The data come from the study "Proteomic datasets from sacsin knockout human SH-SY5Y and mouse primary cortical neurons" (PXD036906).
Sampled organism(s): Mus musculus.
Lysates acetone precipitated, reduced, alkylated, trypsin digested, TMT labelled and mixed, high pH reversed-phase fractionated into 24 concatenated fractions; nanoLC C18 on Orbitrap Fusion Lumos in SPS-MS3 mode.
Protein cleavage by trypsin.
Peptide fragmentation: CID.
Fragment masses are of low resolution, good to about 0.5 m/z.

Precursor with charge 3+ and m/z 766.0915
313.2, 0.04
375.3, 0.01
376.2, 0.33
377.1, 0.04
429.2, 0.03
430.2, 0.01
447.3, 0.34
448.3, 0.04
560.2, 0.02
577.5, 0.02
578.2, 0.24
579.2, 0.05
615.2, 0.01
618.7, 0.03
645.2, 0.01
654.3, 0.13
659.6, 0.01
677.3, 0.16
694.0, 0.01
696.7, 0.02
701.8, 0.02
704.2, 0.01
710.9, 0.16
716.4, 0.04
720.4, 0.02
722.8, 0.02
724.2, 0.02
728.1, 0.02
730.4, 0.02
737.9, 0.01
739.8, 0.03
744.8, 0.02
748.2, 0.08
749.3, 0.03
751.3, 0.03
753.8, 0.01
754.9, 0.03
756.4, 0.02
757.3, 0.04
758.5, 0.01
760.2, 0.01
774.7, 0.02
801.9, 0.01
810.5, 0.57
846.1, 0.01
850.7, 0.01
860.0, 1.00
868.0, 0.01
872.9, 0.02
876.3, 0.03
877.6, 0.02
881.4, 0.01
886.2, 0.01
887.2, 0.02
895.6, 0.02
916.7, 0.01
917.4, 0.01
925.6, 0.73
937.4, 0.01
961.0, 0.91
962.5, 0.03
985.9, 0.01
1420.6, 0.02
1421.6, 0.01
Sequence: (+229.16)-ENLYGTSLEAIQAVMAK(+229.16), probability 90%
Mods: a TMT 6/10/11-plex tag on the N-terminus and a TMT 6/10/11-plex tag on K17
Molecular formula: C96[13C]8H172N22[15N]2O31S
Share of listed intensity explained: 85%
Cleavages seen: 8 of 16
Neutral mass: 2295.253 Da
Stretches of unproven order: E1-Y4, G5-E9, Q12-A13
Matched peaks:
y1	376.2
y2	447.3
y3	578.2
y4	677.3
y6	876.3
b4	749.3
b9(2+)	618.7
b10(2+)	654.3
b11	1420.6
b11(2+)	710.9
b13(2+)	810.5
b14(2+)	860.0
b15(2+)	925.6
b16(2+)	961.0
y2-H2O	429.2
y3-H2O	560.2
y1 M+1	377.1
y2 M+1	448.3
y3 M+1	579.2
b11 M+1	1421.6